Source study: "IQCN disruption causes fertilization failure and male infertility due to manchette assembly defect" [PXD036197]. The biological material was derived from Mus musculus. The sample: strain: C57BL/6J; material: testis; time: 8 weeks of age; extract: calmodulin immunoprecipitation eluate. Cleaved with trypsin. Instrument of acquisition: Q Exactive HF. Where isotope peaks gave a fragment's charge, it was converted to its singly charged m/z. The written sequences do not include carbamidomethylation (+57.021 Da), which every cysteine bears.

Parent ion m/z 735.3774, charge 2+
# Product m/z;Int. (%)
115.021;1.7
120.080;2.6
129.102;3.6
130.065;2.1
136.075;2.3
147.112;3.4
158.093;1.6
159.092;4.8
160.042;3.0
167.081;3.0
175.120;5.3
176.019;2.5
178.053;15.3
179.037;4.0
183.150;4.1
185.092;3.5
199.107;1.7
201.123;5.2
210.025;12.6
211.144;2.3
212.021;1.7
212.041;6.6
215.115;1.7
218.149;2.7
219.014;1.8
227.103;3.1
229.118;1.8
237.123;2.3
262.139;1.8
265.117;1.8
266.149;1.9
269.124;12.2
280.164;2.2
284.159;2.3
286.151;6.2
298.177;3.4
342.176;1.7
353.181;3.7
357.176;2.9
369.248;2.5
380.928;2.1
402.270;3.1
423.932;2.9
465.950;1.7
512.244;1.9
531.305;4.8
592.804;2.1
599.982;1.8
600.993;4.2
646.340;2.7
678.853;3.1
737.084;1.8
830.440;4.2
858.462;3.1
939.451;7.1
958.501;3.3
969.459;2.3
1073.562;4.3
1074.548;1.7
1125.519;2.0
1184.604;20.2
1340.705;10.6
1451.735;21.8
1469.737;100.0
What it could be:
  Q[Deamidated]RPEQGLEWIGR	near certain
Modified residues: deamidation on Q1; Molecular formula: C64H100N20O20; Calculated mass: 1468.7423 Da; Precursor mass error: -1.4 ppm; Cleavages seen: 7 of 11; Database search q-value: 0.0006; Order not shown by the fragments: P3-E4, G6-E8, I10-G11
Peak assignments:
158.09: y1-NH3+
159.09: Imm-W
175.12: y1+
215.12: y2-NH3+
269.12: b2-NH3+
286.15: b2+
512.24: b4+
531.31: y4+
592.80: y10++
830.44: y7+
939.45: b8+
958.50: y8+
1125.52: b9+
1184.60: y10+
1340.71: y11+
1469.74: precursor+